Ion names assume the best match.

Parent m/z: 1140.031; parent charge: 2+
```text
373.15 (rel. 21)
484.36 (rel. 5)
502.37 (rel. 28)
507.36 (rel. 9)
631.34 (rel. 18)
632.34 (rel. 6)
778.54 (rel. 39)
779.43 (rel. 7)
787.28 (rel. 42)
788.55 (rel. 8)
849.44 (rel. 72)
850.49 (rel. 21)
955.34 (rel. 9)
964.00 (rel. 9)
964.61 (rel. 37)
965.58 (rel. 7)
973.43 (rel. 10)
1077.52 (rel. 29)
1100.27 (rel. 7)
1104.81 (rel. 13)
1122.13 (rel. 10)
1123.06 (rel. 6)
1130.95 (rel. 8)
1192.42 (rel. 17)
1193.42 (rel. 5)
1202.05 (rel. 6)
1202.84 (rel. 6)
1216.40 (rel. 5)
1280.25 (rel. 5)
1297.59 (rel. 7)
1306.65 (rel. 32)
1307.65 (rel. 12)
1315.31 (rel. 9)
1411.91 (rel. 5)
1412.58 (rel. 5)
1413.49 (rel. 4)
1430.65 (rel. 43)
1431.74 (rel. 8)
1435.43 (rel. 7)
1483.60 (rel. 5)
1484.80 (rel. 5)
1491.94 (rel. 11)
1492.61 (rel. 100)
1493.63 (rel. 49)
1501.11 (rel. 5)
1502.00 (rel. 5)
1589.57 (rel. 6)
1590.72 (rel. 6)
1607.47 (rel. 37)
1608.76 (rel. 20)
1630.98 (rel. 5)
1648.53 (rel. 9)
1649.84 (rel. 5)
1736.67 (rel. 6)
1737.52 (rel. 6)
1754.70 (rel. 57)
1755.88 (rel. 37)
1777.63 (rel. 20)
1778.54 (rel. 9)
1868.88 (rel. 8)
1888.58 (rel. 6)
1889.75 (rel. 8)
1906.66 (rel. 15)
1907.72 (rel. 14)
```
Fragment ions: 373.15 is y(3), 502.37 is y(4), 631.34 is y(5), 778.54 is y(6), 849.44 is y(7), 964.61 is y(8), 1077.52 is y(9), 1192.42 is y(10), 1306.65 is y(11), 1435.43 is y(12), 1492.61 is y(13), 1607.47 is y(14), 1754.70 is y(15), 1104.81 is y(20)(2+), 787.28 is b(8), 973.43 is b(10), 1430.65 is b(14), 1648.53 is b(16), 1777.63 is b(17), 1906.66 is b(18), 484.36 is y(4)-H2O, 1589.57 is y(14)-H2O, 1736.67 is y(15)-H2O, 507.36 is b(6)-H2O, 955.34 is b(10)-H2O, 1297.59 is b(13)-H2O, 1412.58 is b(14)-H2O, 1483.60 is b(15)-H2O, 1484.80 is b(15)-NH3, 1889.75 is b(18)-NH3, 1130.95 is p-H2O(2+), 632.34 is y(5) isotope, 779.43 is y(6) isotope, 850.49 is y(7) isotope, 965.58 is y(8) isotope, 1193.42 is y(10) isotope, 1307.65 is y(11) isotope, 1431.74 is b(14) isotope, 1493.63 is y(13) isotope, 1737.52 is y(15)-H2O isotope, 1755.88 is y(15) isotope, 1778.54 is b(17) isotope, 1907.72 is b(18) isotope
Best match: APVGSIFDGENDLDAFEEPTR
Confidence in the match: 99%
Formula: C99H147N25O37 | Intensity explained: 86% | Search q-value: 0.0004 | Order not shown by the fragments: P2-I6, P19-R21

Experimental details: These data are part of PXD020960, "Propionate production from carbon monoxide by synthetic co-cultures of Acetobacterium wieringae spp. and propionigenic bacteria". Species in the dataset: Acetobacterium wieringae and Anaerotignum neopropionicum DSM 3847. Conditions of this sample: strain: Acetobacterium wieringae strain JM + Anaerotignum neopropionicum DSM 3847; material: cell pellet; treatment: carbon monoxide with 20 mM acetate; medium: basal medium with 1 mM formate, 0.1 g/L yeast extract, 20 mM acetate, CO/N2/CO2 (50:30:20) headspace; time: day 15; extract: SDS lysate, in-gel trypsin digest; fraction: gel slice 2. The proteins underwent trypsin digestion. Instrument = LTQ Orbitrap; fragmentation = CID. The fragment scans are low resolution (about ±0.5 m/z).